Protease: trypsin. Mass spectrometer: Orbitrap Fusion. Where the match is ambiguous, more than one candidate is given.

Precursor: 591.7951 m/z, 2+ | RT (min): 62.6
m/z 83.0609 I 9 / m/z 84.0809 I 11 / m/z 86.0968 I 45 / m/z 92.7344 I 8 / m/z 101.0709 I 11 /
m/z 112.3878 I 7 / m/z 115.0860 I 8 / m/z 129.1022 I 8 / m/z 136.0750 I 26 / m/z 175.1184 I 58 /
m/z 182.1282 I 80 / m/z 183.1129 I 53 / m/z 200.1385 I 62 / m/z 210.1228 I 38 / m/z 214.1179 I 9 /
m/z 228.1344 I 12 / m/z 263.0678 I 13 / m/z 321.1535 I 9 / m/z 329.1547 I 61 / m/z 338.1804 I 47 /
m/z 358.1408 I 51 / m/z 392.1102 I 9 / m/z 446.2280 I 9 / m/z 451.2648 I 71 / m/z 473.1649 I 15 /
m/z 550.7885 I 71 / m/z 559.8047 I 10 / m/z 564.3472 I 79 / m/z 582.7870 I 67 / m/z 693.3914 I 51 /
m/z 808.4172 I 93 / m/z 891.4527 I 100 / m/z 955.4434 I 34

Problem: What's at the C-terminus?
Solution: It is arginine (R).

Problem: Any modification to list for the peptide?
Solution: Yes, modified as follows: oxidation on M3.

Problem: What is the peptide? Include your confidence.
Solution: QVM(ox)DEIIYR, 99%

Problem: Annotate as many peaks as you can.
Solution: 891.45 -> y7-CH4SO, 808.42 -> y6, 564.35 -> y4, 451.26 -> y3, 582.79 -> parent-H2O++, 200.14 -> a2, 175.12 -> y1, 693.39 -> y5, 358.14 -> b3-NH3, 338.18 -> y2, 86.10 -> L/I immonium, 210.12 -> b2-H2O, 955.44 -> y7, 136.08 -> Y immonium, 473.16 -> b4-NH3, 263.07 -> internal M(ox)D, 228.13 -> b2, 101.07 -> a1, 392.11 -> internal M(ox)DE, 321.15 -> y2-NH3

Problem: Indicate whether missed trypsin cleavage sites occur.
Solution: Missed sites: 0.

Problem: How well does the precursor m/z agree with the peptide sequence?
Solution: The m/z should be 591.7948 in theory, so the error is +0.5 ppm.